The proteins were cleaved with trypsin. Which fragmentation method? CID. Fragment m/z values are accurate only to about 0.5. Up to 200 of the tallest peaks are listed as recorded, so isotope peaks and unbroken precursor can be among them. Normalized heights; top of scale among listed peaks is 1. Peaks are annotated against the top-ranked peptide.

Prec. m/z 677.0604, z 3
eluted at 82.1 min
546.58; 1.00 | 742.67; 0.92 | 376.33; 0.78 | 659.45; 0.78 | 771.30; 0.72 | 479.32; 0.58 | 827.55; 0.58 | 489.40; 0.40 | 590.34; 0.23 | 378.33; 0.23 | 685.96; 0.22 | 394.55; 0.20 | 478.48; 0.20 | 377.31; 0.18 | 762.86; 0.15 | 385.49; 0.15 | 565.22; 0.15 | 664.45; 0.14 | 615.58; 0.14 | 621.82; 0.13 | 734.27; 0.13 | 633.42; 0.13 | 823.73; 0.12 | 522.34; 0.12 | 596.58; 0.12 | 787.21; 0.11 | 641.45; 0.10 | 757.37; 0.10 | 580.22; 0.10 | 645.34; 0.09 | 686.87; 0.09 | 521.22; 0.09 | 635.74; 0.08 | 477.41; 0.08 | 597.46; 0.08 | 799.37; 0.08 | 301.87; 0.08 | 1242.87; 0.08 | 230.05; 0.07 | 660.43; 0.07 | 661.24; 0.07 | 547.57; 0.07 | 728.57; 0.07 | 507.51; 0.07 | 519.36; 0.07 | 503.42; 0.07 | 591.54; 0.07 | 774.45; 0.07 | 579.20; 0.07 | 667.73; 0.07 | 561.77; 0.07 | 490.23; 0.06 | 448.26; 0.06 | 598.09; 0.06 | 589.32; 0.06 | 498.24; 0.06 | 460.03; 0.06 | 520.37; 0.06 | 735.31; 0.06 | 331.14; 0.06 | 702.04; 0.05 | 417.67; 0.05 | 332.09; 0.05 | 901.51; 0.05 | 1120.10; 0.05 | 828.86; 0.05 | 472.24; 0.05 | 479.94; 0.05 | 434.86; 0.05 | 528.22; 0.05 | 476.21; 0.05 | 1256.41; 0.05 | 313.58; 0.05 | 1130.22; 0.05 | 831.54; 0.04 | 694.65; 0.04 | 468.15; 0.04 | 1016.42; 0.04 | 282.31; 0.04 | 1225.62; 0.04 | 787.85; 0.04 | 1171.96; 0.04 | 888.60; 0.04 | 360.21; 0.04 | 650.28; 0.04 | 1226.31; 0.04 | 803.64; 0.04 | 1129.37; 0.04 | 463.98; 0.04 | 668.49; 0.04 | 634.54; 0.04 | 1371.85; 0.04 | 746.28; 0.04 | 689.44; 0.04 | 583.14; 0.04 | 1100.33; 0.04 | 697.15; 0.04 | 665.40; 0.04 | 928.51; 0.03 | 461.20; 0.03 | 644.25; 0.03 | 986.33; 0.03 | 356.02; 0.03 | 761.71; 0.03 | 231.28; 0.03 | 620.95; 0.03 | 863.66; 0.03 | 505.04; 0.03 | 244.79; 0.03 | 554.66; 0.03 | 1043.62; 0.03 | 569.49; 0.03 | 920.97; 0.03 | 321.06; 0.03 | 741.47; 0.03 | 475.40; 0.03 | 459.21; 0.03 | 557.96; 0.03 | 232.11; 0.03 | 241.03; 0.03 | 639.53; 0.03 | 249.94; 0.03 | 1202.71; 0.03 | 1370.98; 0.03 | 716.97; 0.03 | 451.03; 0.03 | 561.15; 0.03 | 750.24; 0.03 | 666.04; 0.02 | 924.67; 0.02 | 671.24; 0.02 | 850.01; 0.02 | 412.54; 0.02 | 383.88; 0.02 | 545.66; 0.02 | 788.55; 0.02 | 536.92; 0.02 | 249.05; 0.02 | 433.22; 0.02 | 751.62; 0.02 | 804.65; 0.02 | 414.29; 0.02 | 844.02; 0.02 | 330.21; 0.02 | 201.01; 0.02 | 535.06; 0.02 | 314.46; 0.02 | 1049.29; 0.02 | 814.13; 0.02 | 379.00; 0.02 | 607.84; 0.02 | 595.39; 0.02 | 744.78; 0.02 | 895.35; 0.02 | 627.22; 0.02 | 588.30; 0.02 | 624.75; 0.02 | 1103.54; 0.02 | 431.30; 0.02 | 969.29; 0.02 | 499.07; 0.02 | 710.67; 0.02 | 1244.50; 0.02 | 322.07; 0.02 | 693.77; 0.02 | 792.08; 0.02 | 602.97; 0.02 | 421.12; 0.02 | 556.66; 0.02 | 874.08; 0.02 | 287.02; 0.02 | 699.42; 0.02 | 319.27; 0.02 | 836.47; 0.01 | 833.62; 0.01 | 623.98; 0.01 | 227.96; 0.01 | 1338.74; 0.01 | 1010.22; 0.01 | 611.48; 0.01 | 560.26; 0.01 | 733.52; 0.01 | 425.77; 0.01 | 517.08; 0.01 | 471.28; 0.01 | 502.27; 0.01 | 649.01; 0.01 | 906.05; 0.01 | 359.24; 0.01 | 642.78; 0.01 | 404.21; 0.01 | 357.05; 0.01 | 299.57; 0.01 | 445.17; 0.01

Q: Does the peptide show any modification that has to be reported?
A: Yes, record a TMT 6/10/11-plex tag on K16.

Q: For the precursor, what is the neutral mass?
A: From (m/z − 1.00728) × 3 we get 2028.159 Da.

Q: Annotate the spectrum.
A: 376.33 [y1 +K(tmt)], 489.40 [y2 +L], 546.58 [y3 +G], 659.45 [y4 +I], 394.55 [y5^2+ +Q], 498.24 [b5], 645.34 [b6 +F], 774.45 [b7 +E], 888.60 [b8 +N], 565.22 [b10^2+ +QL], 621.82 [b11^2+ +L], 685.96 [b12^2+ +Q], 742.67 [b13^2+ +I], 771.30 [b14^2+ +G], 827.55 [b15^2+ +L], 641.45 [y4-H2O], 757.37 [b7-NH3 or y11-H2O^2+], 377.31 [y1 M+1], 490.23 [y2 M+1], 499.07 [b5 M+1], 547.57 [y3 M+1], 660.43 [y4 M+1]

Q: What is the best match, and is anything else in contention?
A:
* NNGVLFENQLLQIGLK(tmt) (confidence 99%)